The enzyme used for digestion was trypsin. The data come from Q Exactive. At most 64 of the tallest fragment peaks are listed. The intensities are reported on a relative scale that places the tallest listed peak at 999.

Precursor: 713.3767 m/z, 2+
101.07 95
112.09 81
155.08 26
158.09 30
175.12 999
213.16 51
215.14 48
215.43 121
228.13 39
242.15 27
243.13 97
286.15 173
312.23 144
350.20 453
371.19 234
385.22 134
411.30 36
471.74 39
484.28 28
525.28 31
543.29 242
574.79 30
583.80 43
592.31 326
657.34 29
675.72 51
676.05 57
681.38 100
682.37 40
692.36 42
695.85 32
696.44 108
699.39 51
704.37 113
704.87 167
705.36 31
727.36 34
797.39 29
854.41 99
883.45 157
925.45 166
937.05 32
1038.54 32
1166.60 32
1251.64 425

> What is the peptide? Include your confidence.
IEQIAGDRPGVDR
Assignment confidence: high

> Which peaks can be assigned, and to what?
175.12 is y(1) +R, 543.29 is y(5), 699.39 is y(6) +R, 350.20 is y(6)++, 471.74 is y(9)++ +AGD, 592.31 is y(11)++ +QI, 243.13 is b(2) +IE, 371.19 is b(3) +Q, 484.28 is b(4) +I, 727.36 is b(7) +AGD, 1251.64 is b(12), 158.09 is y(1)-NH3, 525.28 is y(5)-H2O, 681.38 is y(6)-H2O, 682.37 is y(6)-NH3, 797.39 is y(7)-NH3, 854.41 is y(8)-NH3, 925.45 is y(9)-NH3, 1038.54 is y(10)-NH3, 1166.60 is y(11)-NH3, 583.80 is y(11)-NH3++, 215.14 is a(2), 704.37 is precursor-H2O++, 704.87 is precursor-NH3++, 155.08 is internal PG, 242.15 is internal QI, 101.07 is Imm-Q, 112.09 is Imm-R-NH3

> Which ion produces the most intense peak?
The ion observed at m/z 175.12 is y(1). It represents the last residue (R), charge 1+.

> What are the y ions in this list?
y1, y5, y6, y9 and y11.

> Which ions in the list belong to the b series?
b2, b3, b4, b7 and b12.